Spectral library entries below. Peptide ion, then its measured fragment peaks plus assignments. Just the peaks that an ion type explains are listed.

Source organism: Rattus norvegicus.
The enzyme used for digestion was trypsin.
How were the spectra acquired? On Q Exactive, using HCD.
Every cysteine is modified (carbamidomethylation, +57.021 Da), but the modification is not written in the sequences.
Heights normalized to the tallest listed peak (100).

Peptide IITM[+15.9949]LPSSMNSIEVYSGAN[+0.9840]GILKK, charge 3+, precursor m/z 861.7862
147.113(55) <y1>
199.181(100) <a2>
227.176(72) <b2>
310.215(25) <b3-H2O>
328.222(30) <b3>
362.174(64) <internal ITM[+15.9949]>
457.246(26) <b4-H2O>
475.258(51) <b4>
558.396(84) <y5>
560.349(26) <a5>
588.337(36) <b5>
673.424(41) <y6>
801.484(25) <y8>
888.513(62) <y9>
998.505(77) <y19++>
1051.593(86) <y10>
1150.634(56) <y11>
1191.585(31) <b11>
1279.680(53) <y12>
Chance of being right: 98%

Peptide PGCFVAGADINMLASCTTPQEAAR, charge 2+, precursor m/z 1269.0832
175.119(31) <y1>
246.155(11) <y2>
287.116(19) <a3>
308.106(10) <internal CF>
315.111(72) <b3>
317.192(21) <y3>
407.171(8) <internal CFV>
434.183(32) <a4>
446.234(15) <y4>
462.181(74) <b4>
533.251(36) <a5>
561.252(75) <b5>
604.289(16) <a6>
632.291(36) <b6>
671.346(100) <y6>
689.310(14) <b7>
760.347(19) <b8>
772.393(16) <y7>
873.446(16) <y8>
875.373(42) <b9>
988.454(18) <b10>
1033.462(20) <y9>
1102.484(11) <b11>
1120.496(78) <y10>
1191.543(64) <y11>
1233.541(16) <b12>
1304.622(59) <y12>
1346.637(14) <b13>
1435.662(26) <y13>
1549.708(60) <y14>
1662.791(43) <y15>
1777.815(46) <y16>
1849.818(25) <b18-NH3>
1905.871(82) <y18>
1976.911(80) <y19>
2075.961(22) <y20>
Chance of being right: 99%

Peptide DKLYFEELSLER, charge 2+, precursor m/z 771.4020
175.119(36) <y1>
226.118(48) <b2-H2O>
227.101(17) <b2-NH3>
244.129(44) <b2>
339.202(38) <b3-H2O>
357.214(44) <b3>
504.278(14) <y4>
617.358(14) <y5>
746.404(18) <y6>
875.446(33) <y7>
1022.516(79) <y8>
1185.577(100) <y9>
1298.659(52) <y10>
Chance of being right: 90%

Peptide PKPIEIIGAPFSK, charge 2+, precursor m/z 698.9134
147.112(39) <y1>
226.119(19) <internal GAP>
226.155(73) <b2>
340.187(25) <internal PIE>
478.265(42) <y4>
606.320(35) <y6>
719.416(24) <y7>
832.487(24) <y8>
961.528(30) <y9>
1171.664(100) <y11>
Chance of being right: 99%

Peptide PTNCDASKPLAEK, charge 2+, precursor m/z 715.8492
147.112(62) <y1>
171.113(53) <a2>
181.098(22) <b2-H2O>
199.109(34) <b2>
258.145(28) <y2-H2O>
276.155(34) <y2>
282.182(12) <internal PLA>
295.140(27) <b3-H2O>
313.152(41) <b3>
347.192(30) <y3>
473.178(20) <b4>
539.322(17) <y5-H2O>
557.328(100) <y5>
588.208(16) <b5>
659.247(17) <b6>
685.427(14) <y6>
772.452(25) <y7>
843.493(35) <y8>
874.364(27) <b8>
958.511(34) <y9>
1118.552(38) <y10>
1137.516(39) <b11-H2O>
1232.591(32) <y11>
1333.626(17) <y12>
Chance of being right: 99%